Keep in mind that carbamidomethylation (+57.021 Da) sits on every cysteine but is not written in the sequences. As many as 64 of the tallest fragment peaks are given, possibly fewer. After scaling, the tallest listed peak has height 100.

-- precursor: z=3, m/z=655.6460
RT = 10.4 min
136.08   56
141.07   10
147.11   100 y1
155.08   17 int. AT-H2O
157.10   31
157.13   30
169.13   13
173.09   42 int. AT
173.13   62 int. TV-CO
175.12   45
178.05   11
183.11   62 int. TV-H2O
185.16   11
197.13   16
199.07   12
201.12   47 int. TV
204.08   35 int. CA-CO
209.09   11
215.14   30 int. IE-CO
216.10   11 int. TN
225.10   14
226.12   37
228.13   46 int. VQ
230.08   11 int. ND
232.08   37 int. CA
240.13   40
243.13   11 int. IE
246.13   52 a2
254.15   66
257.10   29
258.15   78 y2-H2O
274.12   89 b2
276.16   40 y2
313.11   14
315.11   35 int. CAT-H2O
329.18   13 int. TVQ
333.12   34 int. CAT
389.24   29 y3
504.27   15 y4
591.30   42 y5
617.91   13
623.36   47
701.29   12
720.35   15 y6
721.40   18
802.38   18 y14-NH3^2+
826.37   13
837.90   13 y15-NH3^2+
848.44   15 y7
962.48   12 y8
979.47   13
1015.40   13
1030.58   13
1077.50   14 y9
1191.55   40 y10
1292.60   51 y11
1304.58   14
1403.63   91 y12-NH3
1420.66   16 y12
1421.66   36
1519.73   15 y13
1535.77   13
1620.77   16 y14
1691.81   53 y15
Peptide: LCATVQTNDNKESDIEK
Reliability: 99%
Mods: only the fixed ones
Elemental formula: C79H133N23O33S
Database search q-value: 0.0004
Source protein: Kinesin-8, putative (PF3D7_0319400, O97277)
Protein's organism: Plasmodium falciparum

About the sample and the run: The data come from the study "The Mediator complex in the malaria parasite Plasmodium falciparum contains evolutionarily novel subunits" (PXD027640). The sample derives from Plasmodium falciparum 3D7. Conditions of this sample: strain: 3D7; genotype: PfMed31 HA-tagged; treatment: bait: PfMed31-HA. Enzymatic digestion was performed using trypsin. Instrument of acquisition: Q Exactive.